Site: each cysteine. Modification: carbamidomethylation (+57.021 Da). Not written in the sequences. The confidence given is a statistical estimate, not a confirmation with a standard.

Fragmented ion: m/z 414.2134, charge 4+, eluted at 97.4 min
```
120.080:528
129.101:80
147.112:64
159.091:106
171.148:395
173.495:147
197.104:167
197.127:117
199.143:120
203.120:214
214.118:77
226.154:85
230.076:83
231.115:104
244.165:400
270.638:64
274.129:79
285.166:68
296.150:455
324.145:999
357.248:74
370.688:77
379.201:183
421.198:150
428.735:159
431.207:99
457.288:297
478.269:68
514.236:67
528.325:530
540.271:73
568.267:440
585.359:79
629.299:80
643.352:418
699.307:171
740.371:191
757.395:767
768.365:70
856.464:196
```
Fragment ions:
ion	m/z
y1 +K	147.112
y2 +P	244.165
y4 +GR	457.288
y5 +A	528.325
y6 +D	643.352
y7 +N	757.395
y7++	379.201
y8 +V	856.464
y8++	428.735
y9++ +V	478.269
b2 +HW	324.145
b3 +P	421.198
b4 +F	568.267
b5 +M	699.307
y1-H2O	129.101
y2-H2O	226.154
y7-NH3	740.371
y7-NH3++	370.688
a2	296.150
a4	540.271
int. VV-CO	171.148
int. VV	199.143
int. MV-CO	203.120
int. VN	214.118
int. ND	230.076
int. MV	231.115
int. AGR	285.166
int. WPF	431.207
imm. F	120.080
imm. W	159.091
ID: HWPFMVVNDAGRPK
How sure: 0.99
Modified residues: none
Elemental formula: C76H112N22O18S
Mass error: -0.0 ppm
Explained intensity: 89%
Bonds covered: 11 of 13
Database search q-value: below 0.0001
From protein: Heat shock cognate 71 kDa protein (Hspa8, P63017)
Residues: 89-102
Precursor neutral mass: 1652.824 Da
Residues whose order the peaks leave open: H1-W2, G11-R12

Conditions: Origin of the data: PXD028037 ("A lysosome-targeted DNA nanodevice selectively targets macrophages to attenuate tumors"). Sample origin: Mus musculus. Proteolysis was carried out with trypsin. Setup: Orbitrap Fusion Lumos, HCD.